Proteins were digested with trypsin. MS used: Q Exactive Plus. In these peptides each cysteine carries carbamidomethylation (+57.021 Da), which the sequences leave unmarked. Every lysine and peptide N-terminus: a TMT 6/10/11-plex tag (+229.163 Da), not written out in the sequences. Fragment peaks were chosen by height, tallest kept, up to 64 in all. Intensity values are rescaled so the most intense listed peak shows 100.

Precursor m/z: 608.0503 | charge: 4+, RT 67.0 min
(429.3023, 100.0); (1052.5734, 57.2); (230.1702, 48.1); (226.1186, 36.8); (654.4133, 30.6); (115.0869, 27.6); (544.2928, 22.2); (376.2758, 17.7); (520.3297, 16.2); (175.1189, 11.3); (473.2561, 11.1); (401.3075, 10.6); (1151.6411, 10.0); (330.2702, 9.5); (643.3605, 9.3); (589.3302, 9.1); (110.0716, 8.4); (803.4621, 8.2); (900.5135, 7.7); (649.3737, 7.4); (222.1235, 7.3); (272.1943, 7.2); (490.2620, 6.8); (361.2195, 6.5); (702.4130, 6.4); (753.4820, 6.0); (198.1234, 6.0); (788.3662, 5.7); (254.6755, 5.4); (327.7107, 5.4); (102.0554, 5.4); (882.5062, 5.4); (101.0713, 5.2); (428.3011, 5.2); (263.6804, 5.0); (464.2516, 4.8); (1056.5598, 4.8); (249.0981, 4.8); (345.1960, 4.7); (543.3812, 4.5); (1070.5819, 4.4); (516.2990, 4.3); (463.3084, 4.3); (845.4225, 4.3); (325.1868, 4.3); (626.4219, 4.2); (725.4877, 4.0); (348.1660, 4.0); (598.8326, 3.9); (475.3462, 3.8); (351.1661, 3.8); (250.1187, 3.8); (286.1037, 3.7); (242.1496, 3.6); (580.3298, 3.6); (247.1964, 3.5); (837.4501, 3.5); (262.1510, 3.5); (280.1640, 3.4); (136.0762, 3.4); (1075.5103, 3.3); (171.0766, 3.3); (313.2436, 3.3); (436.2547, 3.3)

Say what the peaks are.
376.2758 y1 +K, 463.3084 y2 +S, 520.3297 y3 +G, 649.3737 y4 +E, 325.1868 y4++, 837.4501 y6 +ST, 345.1960 b1 +D, 473.2561 b2 +Q, 544.2928 b3 +A, 643.3605 b4 +V, 845.4225 b6 +SD, 1075.5103 b8 +TE, 516.2990 a3, 101.0713 Imm-Q, 102.0554 Imm-E, 230.1702 tag ion

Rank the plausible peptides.
DQAVSDTELQEM(ox)STEGSK, confident

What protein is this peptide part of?
Clusterin (CLU, P25473), residues 23 to 40.

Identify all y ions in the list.
y1, y2, y3, y4 and y6.